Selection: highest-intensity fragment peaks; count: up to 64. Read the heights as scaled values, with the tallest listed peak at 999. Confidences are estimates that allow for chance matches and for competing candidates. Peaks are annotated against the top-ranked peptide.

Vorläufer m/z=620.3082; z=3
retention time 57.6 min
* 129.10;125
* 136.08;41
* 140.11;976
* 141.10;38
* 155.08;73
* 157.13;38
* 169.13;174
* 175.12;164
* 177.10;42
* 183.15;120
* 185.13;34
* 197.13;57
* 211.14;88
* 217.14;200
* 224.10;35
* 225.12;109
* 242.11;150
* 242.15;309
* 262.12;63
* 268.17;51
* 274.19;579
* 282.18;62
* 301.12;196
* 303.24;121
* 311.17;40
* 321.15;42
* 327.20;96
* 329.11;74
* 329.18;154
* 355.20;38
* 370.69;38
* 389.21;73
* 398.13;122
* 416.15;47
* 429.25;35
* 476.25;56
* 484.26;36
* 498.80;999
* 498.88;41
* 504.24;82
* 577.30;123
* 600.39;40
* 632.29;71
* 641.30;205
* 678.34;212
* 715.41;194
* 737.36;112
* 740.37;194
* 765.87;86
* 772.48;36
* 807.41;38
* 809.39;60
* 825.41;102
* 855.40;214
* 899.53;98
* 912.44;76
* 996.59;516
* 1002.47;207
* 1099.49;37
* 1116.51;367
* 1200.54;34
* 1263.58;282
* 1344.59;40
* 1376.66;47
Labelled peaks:
int. GP	155.08
y1	175.12
int. PL-CO	183.15
int. PL	211.14
int. SGP-H2O	224.10
b2-NH3	225.12
int. SGP	242.11
b2	242.15
int. FN	262.12
int. GPL	268.17
y2	274.19
b3-H2O	311.17
y5++	321.15
b3	329.18
int. SGPL	355.20
y6++	370.69
y3	389.21
y4	504.24
y10++	632.29
y5	641.30
b12++	678.34
y12++	737.36
y6	740.37
y13++	765.87
y14++	809.39
y7	855.40
y8	1002.47
y9-NH3	1099.49
y9	1116.51
y10	1263.58
y11	1376.66
Call: GK(prop)SGPLFNFDVHDDVR
Confidence: high, 90%
Formula: C83H123N23O26; Precursor error: +1.0 ppm; Share of listed intensity explained: 47%; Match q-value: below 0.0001; Source protein: Protein FAM50A (FAM50A, Q14320); Protein's organism: Homo sapiens; Neutral mass: 1857.903 Da; Order not fixed by the main ion series: G1-K2

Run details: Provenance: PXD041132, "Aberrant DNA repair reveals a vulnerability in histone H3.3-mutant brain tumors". Taxonomy: Homo sapiens. The sample: strain: U2OS; material: cells (histone gel bands from total extract). Cleavage enzyme: trypsin. Note that the data were acquired on Q Exactive HF with HCD fragmentation.